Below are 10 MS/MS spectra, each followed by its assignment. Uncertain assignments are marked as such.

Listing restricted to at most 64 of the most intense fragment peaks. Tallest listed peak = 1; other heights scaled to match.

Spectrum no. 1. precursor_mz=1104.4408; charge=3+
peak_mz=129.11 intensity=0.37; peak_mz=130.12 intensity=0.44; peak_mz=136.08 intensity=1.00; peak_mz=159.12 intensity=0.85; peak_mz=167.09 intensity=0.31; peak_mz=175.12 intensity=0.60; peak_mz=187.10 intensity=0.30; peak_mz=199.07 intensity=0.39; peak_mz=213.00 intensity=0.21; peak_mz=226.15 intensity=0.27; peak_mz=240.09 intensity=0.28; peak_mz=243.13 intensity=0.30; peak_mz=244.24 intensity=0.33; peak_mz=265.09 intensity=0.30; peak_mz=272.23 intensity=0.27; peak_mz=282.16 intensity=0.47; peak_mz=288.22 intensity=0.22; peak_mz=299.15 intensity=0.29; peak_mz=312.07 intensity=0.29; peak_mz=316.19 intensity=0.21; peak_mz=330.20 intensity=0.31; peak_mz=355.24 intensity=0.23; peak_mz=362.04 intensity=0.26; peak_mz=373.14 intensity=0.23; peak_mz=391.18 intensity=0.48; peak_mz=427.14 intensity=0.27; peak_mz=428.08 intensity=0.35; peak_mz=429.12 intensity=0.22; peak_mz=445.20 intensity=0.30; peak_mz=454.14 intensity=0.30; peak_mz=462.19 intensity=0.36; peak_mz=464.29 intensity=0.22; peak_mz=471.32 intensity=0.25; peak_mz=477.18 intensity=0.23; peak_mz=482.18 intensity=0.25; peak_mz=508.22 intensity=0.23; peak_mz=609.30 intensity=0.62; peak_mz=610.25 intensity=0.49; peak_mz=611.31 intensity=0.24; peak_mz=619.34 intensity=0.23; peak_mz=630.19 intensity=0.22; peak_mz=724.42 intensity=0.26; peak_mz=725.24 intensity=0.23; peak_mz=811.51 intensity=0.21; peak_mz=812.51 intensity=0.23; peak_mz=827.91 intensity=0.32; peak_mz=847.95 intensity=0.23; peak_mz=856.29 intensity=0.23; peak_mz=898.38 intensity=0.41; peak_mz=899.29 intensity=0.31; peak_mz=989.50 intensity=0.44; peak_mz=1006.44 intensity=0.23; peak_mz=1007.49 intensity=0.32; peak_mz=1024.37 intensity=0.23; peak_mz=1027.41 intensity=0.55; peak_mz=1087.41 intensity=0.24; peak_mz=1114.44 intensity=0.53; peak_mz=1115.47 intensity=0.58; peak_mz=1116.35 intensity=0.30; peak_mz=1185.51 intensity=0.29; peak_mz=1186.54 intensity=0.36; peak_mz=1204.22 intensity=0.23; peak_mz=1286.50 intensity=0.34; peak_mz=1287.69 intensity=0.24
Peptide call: unknown

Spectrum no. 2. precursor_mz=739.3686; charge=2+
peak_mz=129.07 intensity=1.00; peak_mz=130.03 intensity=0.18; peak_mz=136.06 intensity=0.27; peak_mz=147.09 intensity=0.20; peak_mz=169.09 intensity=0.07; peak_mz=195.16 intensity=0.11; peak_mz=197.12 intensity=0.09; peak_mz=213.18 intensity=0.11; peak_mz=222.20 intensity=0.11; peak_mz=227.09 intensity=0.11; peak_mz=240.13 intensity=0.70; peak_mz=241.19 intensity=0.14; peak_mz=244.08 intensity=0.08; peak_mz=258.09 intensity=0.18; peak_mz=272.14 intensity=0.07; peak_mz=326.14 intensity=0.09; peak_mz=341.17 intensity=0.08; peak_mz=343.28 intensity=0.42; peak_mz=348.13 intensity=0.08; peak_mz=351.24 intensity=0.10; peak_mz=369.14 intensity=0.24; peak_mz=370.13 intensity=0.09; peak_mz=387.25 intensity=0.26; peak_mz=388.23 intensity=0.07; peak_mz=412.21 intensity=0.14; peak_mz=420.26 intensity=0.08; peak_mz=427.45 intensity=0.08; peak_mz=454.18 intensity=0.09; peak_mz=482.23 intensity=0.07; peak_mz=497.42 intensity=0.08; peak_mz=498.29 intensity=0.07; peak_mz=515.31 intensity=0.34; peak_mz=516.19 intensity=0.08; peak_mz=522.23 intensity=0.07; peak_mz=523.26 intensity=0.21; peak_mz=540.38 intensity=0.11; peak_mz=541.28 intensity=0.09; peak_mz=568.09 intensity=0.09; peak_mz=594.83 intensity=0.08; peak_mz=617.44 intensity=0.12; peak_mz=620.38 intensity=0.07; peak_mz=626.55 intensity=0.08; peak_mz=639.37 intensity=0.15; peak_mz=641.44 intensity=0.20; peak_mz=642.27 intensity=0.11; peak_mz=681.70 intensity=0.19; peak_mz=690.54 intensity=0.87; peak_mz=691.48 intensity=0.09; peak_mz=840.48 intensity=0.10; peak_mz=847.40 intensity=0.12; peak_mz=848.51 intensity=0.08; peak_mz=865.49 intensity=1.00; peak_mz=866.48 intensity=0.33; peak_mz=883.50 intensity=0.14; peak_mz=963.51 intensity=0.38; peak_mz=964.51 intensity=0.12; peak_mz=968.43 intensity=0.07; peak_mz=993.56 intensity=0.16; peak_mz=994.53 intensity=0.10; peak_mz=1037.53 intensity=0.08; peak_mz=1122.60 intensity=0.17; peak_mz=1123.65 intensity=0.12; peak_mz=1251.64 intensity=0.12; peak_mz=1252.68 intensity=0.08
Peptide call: KEEKPEVQS[+79.9663]PVK
Estimated confidence: secure
Not ruled out: none close
Calculated mass: 1476.7225 Da
Cleavages seen: 8 of 11
Ion assignments: 129.07: y1-H2O | 147.09: y1 | 240.13: b2-H2O | 258.09: b2 | 343.28: y3 | 369.14: b3-H2O or y6++ | 387.25: b3 | 388.23: b3 13C | 412.21: y4-H3PO4 | 482.23: y8++ | 515.31: b4 | 516.19: b4 13C | 540.38: y5-H3PO4 | 620.38: y5-H2O | 626.55: y11-H3PO4++ | 639.37: y6-H3PO4 | 690.54: precursor-H3PO4++ | 840.48: b7 | 865.49: y8-H3PO4 | 866.48: y7 | 963.51: y8 | 964.51: y8 13C | 968.43: b8 | 993.56: y9-H3PO4 | 994.53: y9-H3PO4 13C | 1037.53: b9-H3PO4 | 1122.60: y10-H3PO4 | 1123.65: y10-H3PO4 13C | 1251.64: y11-H3PO4 | 1252.68: y11-H3PO4 13C

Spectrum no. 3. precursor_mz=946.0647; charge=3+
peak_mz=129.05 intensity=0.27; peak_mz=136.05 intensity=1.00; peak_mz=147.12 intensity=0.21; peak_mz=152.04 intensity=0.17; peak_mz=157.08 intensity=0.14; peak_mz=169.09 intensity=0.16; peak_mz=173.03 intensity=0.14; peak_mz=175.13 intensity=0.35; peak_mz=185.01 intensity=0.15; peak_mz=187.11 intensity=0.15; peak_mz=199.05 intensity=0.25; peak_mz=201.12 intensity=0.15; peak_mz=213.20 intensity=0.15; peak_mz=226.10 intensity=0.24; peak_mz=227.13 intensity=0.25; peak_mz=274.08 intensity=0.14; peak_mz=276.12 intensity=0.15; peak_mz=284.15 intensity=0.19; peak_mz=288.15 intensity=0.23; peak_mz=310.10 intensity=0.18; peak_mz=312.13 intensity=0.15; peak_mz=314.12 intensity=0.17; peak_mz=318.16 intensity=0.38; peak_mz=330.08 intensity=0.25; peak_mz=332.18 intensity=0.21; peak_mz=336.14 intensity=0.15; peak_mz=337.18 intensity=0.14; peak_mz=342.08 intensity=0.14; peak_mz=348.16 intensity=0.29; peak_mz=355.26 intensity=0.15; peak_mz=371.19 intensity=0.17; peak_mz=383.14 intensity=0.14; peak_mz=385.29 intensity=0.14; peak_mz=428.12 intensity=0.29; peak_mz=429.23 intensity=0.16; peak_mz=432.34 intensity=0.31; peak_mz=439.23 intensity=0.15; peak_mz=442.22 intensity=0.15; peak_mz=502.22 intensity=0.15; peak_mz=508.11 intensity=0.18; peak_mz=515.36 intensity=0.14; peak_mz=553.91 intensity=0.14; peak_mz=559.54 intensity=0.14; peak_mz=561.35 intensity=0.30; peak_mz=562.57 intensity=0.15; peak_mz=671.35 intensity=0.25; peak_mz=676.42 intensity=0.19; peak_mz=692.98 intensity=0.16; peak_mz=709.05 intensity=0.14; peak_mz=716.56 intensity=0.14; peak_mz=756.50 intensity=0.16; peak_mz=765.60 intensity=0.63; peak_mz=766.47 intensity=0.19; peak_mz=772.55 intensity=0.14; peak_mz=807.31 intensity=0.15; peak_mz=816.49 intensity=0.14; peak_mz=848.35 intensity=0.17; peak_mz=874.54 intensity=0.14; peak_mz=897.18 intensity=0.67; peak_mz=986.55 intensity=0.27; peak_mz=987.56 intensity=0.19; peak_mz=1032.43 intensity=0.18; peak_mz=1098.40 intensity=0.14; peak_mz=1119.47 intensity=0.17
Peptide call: no peptide assigned

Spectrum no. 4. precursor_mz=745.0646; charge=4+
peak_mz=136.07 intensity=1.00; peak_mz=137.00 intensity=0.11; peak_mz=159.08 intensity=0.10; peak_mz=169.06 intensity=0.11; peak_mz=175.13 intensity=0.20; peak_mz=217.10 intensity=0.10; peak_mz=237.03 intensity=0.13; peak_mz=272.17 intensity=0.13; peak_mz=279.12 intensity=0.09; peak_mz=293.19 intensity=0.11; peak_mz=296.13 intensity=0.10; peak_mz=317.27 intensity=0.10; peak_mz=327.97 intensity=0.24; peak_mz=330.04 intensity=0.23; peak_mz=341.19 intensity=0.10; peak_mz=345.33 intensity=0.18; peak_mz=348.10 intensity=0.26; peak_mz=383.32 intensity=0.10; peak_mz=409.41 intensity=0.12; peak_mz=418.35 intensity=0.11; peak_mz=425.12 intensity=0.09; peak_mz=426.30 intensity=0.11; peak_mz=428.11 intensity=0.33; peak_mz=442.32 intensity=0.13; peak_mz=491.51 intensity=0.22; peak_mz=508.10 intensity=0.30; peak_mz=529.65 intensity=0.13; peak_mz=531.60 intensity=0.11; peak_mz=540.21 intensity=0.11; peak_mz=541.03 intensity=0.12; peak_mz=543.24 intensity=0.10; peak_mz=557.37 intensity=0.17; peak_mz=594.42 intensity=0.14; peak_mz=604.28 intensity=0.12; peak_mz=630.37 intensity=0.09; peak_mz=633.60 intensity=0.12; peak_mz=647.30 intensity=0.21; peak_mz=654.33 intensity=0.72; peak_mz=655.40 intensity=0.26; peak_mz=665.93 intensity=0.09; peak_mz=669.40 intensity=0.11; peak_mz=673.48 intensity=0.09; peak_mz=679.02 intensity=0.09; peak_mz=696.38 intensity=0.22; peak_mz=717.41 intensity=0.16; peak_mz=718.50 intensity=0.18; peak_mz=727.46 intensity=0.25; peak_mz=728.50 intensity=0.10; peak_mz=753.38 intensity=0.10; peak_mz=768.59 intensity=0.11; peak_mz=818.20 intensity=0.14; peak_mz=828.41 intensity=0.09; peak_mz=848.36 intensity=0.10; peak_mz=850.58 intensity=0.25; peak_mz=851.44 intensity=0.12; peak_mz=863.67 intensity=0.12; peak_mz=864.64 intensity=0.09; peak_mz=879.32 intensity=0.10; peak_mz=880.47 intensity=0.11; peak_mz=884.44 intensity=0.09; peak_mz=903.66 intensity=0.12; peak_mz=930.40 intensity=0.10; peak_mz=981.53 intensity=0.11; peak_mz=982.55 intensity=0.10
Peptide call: not identified

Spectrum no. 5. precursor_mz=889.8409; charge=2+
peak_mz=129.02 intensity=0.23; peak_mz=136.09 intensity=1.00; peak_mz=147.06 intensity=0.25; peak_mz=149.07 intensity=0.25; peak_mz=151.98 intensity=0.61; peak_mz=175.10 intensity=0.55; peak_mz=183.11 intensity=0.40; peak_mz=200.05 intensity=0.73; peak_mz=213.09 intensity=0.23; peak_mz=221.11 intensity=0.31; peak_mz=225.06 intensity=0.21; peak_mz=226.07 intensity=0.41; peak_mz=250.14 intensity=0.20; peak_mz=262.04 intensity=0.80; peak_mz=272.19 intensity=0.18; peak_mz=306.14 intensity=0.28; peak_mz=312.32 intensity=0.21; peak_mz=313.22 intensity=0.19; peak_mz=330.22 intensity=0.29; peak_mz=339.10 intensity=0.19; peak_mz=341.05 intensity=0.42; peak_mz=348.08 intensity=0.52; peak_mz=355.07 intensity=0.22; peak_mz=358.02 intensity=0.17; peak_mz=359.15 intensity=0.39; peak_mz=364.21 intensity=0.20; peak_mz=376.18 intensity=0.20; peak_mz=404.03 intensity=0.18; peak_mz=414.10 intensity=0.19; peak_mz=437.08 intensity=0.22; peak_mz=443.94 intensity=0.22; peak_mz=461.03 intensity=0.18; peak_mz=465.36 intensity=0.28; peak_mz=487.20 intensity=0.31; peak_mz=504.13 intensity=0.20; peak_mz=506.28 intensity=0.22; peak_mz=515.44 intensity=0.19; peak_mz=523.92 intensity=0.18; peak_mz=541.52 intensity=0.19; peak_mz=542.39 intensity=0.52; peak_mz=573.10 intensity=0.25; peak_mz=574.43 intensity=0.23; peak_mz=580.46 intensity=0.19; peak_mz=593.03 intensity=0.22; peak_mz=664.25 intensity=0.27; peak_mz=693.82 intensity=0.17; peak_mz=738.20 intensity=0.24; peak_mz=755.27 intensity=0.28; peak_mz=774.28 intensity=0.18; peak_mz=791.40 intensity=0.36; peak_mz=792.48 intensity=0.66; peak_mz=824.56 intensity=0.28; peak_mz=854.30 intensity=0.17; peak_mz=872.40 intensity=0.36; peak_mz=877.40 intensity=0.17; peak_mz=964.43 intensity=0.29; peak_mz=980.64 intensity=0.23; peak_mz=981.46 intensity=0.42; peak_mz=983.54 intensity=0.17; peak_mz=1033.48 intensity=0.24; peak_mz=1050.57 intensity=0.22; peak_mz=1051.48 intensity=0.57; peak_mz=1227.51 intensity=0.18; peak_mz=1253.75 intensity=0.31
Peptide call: AQLDSDSSS[+79.9663]GSASEDSR
Estimated confidence: outside chance
Not ruled out: AQLDSDSSSGS[+79.9663]ASEDSR, outside chance; AQLDSDSS[+79.9663]SGSASEDSR, outside chance; AQLDSDS[+79.9663]SSGSASEDSR, outside chance
Too few site-determining ions to place the modification firmly.
Ion assignments, assuming the first: 175.10: y1 | 183.11: b2-NH3 | 200.05: b2 | 262.04: y2 | 487.20: a5 | 506.28: y4 | 515.44: b5 | 593.03: y5 | 664.25: y6 | 854.30: y16++ | 877.40: y9-H3PO4 | 964.43: y10-H3PO4 | 1051.48: y11-H3PO4

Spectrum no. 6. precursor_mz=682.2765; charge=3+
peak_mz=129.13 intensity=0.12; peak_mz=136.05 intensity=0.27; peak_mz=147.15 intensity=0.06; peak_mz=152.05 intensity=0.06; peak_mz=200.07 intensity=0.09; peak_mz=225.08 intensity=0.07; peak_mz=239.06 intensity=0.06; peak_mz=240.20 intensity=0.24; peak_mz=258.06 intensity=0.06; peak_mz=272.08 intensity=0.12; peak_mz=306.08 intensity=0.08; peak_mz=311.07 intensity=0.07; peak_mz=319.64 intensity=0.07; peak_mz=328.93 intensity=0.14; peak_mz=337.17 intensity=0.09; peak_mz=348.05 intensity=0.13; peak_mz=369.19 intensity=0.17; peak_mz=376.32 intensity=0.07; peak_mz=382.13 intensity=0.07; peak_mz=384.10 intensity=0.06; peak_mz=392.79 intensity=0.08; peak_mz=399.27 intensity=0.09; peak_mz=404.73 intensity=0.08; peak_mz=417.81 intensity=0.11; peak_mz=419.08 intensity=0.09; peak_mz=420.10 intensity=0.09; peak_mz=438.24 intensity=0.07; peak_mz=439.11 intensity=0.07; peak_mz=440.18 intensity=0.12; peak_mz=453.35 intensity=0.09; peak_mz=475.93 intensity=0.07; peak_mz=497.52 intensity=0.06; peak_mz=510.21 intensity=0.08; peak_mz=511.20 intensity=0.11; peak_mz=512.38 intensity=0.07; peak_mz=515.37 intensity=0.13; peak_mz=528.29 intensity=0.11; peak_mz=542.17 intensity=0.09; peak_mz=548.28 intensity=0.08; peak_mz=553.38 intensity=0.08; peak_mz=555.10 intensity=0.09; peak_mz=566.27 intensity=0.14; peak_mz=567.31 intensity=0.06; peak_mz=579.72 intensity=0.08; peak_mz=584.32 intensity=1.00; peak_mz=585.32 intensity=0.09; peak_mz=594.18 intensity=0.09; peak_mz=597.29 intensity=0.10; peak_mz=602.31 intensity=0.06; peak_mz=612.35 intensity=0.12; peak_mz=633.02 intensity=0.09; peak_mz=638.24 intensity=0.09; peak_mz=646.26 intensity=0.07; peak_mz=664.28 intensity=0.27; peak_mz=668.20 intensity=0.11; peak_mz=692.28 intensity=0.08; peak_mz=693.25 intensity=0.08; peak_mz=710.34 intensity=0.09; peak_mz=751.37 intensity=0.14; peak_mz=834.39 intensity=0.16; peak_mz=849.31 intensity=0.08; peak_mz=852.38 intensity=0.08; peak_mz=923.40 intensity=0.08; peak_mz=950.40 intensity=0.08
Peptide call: unidentified

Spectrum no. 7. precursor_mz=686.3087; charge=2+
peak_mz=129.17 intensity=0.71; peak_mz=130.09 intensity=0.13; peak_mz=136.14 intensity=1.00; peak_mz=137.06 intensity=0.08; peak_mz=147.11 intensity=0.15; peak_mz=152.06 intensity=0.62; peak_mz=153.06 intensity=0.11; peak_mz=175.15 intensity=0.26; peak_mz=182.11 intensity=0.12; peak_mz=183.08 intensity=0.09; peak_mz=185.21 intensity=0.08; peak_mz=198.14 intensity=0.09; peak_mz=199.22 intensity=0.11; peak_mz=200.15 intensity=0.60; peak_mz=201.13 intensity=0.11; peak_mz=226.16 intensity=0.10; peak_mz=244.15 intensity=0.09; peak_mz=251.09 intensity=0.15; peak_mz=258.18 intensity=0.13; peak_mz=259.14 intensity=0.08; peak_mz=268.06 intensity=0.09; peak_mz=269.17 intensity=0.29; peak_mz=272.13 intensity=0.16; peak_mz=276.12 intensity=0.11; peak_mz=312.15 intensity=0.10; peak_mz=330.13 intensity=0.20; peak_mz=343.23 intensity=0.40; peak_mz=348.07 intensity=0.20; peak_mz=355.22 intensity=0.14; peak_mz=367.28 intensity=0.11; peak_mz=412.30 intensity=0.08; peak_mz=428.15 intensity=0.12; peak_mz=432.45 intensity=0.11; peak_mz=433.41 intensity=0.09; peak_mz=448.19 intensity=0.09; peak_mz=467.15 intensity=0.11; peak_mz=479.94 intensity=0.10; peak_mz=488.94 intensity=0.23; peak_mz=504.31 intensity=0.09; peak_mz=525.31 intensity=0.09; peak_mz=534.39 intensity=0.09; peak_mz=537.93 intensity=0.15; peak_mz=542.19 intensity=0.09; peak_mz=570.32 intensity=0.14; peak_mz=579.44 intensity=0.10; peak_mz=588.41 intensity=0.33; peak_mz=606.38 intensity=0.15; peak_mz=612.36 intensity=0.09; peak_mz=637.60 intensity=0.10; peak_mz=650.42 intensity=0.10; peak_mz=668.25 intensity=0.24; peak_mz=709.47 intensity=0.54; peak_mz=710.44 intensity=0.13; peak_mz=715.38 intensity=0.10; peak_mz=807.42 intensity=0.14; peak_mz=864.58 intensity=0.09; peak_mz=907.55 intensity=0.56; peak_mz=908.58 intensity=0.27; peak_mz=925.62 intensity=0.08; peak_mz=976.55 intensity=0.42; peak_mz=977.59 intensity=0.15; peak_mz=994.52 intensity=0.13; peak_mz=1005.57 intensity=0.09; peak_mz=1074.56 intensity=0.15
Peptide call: AKS[+79.9663]PTPSLS[+79.9663]PAR
Estimated confidence: probable
Not ruled out: none close
Calculated mass: 1370.5996 Da
Cleavages seen: 5 of 11
Ion assignments: 175.15: y1 | 182.11: b2-H2O | 200.15: b2 | 269.17: b3-H3PO4 | 343.23: y3 | 367.28: b3 | 412.30: y4-H3PO4 | 525.31: y5-H3PO4 | 537.93: y10-H3PO4++ | 612.36: y6-H3PO4 | 637.60: precursor-H3PO4++ | 709.47: y7-H3PO4 | 807.42: y7 | 907.55: y9-H3PO4 | 1005.57: y9 | 1074.56: y10-H3PO4

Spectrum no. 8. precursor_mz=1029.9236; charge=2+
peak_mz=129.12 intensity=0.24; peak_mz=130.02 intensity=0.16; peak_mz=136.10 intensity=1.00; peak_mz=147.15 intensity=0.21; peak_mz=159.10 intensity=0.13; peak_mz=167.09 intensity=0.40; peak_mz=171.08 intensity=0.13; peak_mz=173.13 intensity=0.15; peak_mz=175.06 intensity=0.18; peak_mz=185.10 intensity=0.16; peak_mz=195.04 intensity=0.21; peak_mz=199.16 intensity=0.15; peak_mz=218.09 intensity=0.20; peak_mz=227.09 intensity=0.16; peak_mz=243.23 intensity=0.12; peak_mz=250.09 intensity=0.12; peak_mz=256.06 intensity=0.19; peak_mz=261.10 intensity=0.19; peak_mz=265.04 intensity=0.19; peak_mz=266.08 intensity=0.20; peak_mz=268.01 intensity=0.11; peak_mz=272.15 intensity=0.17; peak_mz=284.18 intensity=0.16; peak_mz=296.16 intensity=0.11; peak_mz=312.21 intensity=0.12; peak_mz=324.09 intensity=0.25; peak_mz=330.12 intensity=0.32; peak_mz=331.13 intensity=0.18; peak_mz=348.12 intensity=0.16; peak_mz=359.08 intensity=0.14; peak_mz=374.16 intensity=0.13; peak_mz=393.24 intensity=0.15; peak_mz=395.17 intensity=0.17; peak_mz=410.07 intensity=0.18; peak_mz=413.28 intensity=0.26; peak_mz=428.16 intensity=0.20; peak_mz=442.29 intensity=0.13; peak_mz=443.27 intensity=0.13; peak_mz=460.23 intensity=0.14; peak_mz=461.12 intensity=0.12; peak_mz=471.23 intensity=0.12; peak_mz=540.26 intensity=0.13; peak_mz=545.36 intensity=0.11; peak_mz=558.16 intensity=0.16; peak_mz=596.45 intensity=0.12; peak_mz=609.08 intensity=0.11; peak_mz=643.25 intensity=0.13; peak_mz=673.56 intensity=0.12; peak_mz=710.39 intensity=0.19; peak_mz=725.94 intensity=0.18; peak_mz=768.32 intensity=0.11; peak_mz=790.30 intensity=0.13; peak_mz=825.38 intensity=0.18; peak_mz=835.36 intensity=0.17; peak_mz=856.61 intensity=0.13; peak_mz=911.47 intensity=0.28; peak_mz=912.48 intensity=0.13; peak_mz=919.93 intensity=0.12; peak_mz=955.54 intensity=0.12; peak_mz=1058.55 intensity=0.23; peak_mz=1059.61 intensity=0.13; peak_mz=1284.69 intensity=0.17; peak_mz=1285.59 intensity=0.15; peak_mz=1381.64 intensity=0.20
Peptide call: LST[+79.9663]EPS[+79.9663]PEFSNYSEIAK
Estimated confidence: uncertain
Not ruled out: LS[+79.9663]TEPS[+79.9663]PEFSNYSEIAK, uncertain
Too few site-determining ions to place the modification firmly.
Ion assignments, assuming the first: 129.12: y1-H2O | 136.10: immonium Y | 147.15: y1 | 173.13: a2 | 218.09: y2 | 284.18: b3-H3PO4 | 413.28: b4-H3PO4 | 442.29: y4-H2O | 443.27: y4-NH3 | 460.23: y4 | 710.39: y6 | 911.47: y8 | 912.48: y8 13C | 1058.55: y9 | 1059.61: y9 13C | 1284.69: y11 | 1285.59: y11 13C

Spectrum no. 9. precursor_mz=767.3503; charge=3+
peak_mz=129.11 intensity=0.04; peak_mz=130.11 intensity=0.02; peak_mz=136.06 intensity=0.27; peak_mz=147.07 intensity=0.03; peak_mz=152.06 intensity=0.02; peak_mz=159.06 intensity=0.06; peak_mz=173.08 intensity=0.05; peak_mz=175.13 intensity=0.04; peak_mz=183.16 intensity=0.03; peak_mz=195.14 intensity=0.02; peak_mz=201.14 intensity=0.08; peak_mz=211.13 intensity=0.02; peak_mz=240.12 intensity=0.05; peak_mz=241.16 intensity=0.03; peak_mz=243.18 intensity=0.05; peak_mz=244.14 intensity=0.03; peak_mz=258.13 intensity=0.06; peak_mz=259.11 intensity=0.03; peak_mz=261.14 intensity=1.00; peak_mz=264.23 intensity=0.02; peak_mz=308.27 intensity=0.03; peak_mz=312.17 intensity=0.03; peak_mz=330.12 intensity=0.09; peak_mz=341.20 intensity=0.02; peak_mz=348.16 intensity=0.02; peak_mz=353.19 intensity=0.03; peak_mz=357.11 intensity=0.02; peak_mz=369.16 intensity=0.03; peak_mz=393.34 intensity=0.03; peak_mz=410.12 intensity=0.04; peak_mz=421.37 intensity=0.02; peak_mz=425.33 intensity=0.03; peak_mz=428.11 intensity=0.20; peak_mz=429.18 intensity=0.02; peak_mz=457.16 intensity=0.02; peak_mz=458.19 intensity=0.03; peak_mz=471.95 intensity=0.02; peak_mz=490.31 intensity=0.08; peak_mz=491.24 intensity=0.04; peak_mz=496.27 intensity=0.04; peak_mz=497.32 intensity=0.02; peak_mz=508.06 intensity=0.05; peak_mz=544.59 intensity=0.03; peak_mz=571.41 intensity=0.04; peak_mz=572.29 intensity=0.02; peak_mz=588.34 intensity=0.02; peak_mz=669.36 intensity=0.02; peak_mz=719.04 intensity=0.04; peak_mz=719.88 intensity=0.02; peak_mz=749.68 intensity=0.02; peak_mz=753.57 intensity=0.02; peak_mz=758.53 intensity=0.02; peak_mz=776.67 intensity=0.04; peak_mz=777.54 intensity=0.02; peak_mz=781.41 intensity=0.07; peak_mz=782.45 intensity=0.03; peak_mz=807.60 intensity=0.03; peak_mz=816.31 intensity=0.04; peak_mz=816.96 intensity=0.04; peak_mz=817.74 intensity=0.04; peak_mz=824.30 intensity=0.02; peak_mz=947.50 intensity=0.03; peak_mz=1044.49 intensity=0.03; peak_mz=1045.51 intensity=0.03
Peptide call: AEEQLPPLLS[+79.9663]PPS[+79.9663]PSTPHSR
Estimated confidence: probable
Not ruled out: AEEQLPPLLS[+79.9663]PPSPST[+79.9663]PHSR, outside chance
Too few site-determining ions to place the modification firmly.
Calculated mass: 2299.0287 Da
Cleavages seen: 7 of 19
Ion assignments, assuming the first: 173.08: a2 | 175.13: y1 | 201.14: b2 | 312.17: b3-H2O | 330.12: b3 | 458.19: b4 | 496.27: y4 | 781.41: y7 | 782.45: y7 13C | 947.50: y9-H3PO4 | 1044.49: y10-H3PO4 | 1045.51: y9

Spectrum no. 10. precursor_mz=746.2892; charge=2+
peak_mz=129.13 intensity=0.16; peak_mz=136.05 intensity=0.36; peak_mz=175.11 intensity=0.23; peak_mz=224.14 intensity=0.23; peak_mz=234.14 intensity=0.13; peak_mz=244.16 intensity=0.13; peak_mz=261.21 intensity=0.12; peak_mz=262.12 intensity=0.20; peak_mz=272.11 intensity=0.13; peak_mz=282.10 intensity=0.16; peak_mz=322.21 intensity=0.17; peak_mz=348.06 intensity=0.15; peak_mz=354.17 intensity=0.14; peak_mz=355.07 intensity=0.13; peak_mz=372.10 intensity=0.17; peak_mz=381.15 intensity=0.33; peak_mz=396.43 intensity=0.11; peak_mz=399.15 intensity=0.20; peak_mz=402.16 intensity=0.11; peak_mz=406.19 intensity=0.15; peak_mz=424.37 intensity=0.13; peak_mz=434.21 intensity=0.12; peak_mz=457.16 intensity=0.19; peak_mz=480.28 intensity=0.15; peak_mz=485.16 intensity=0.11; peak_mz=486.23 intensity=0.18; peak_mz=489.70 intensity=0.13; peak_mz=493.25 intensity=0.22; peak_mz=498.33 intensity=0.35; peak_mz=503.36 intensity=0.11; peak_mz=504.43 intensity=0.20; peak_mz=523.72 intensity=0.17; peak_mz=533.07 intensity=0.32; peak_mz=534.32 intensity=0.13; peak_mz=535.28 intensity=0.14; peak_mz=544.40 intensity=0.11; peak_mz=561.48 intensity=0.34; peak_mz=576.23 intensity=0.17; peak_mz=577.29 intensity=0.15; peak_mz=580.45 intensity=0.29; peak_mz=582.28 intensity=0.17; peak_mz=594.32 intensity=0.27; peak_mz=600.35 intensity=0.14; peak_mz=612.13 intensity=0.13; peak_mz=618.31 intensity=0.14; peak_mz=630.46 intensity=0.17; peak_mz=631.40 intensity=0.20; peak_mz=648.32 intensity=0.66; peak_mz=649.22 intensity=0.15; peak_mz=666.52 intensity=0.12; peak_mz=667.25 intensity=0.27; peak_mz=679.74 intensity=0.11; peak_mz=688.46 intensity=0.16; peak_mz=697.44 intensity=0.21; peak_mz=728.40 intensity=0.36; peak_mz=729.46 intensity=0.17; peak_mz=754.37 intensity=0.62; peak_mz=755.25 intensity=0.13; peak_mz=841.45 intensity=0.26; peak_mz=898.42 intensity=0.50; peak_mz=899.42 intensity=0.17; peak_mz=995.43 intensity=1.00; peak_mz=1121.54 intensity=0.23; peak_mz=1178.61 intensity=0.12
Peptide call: GGTGGS[+79.9663]PGSSSSSGSSR
Estimated confidence: probable
Not ruled out: GGT[+79.9663]GGSPGSSSSSGSSR, outside chance
Too few site-determining ions to place the modification firmly.
Calculated mass: 1490.5635 Da
Cleavages seen: 9 of 16
Ion assignments, assuming the first: 175.11: y1 | 244.16: y2-H2O | 262.12: y2 | 399.15: b6-H3PO4 | 406.19: y4 | 493.25: y5 | 498.33: y11++ | 533.07: y12-H3PO4++ | 561.48: y13-H3PO4++ | 576.23: b7-H2O | 594.32: b7 | 667.25: y7 | 697.44: precursor-H3PO4++ | 754.37: y8 | 755.25: y8 13C | 841.45: y9 | 898.42: y10 | 899.42: y10 13C | 995.43: y11 | 1121.54: y13-H3PO4 | 1178.61: y14-H3PO4

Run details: Taxonomy: Mus musculus. Measured on Orbitrap Fusion Lumos. Fragments were measured at unit resolution, so match them within 0.5 m/z.